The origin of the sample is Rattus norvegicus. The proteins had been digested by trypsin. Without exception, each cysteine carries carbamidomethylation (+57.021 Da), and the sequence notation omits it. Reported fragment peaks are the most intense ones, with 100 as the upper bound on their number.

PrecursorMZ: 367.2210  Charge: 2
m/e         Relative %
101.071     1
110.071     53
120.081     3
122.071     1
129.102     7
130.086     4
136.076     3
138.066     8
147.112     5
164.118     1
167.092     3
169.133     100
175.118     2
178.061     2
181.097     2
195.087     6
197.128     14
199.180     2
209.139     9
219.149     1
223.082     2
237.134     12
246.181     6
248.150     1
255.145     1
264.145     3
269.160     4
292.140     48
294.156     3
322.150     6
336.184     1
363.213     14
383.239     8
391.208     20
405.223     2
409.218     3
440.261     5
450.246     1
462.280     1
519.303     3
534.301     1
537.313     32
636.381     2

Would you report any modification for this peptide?
No, nothing to report.

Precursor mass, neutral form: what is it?
Evaluating 2 × (m/z − 1.00728) gives 732.427 Da.

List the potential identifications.
1) PVPGHVK (confidence 99%)

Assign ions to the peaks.
110.071 imm(H) | 129.102 y(1)-H2O | 130.086 y(1)-NH3 | 147.112 y(1) | 167.092 GH-CO internal | 169.133 a(2) | 195.087 GH internal | 197.128 b(2) | 209.139 HV-CO internal | 237.134 HV internal | 246.181 y(2) | 269.160 y(5)++ | 292.140 PGH internal | 294.156 GHV internal | 383.239 y(3) | 391.208 VPGH internal | 440.261 y(4) | 537.313 y(5) | 636.381 y(6)

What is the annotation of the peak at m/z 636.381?
m/z 636.381 = y(6); the last 6 residues (VPGHVK), charge 1+.